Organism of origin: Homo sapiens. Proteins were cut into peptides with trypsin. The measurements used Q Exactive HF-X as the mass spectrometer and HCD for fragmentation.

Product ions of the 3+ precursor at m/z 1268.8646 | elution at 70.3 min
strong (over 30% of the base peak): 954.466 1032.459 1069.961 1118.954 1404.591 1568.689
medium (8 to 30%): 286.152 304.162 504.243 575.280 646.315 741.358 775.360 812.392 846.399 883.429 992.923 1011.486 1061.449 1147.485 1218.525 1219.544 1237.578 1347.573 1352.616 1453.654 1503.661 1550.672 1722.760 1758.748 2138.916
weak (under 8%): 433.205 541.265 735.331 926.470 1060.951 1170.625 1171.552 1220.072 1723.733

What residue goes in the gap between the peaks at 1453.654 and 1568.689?
A gap of 115.035 fits aspartate (D), residue mass 115.027.

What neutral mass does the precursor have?
In daltons, 3803.572, from (m/z − 1.00728) × 3.

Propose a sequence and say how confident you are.
REPGETAAAAGPEDTDPGPEGS(+79.97)EVGEADGEAEAAAEER
Certainty: 0.99

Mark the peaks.
286.152 is b2 | 304.162 is y2 | 433.205 is y3 | 504.243 is y4 | 575.280 is y5 | 646.315 is y6 | 741.358 is b7 | 775.360 is y7 | 812.392 is b8 | 846.399 is y8 | 883.429 is b9 | 926.470 is a10 | 954.466 is b10 | 992.923 is y20-H3PO4++ | 1011.486 is b11 | 1032.459 is y10 | 1069.961 is y22-H3PO4++ | 1118.954 is y22++ | 1147.485 is y11 | 1218.525 is y12 | 1237.578 is b13 | 1347.573 is y13 | 1352.616 is b14 | 1404.591 is y14 | 1453.654 is b15 | 1503.661 is y15 | 1550.672 is b16-H2O | 1568.689 is b16 | 1722.760 is b18 | 1758.748 is y18-H3PO4 | 2138.916 is y22-H3PO4

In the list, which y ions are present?
y2, y3, y4, y5, y6, y7, y8, y10, y11, y12, y13, y14, y15 and y22.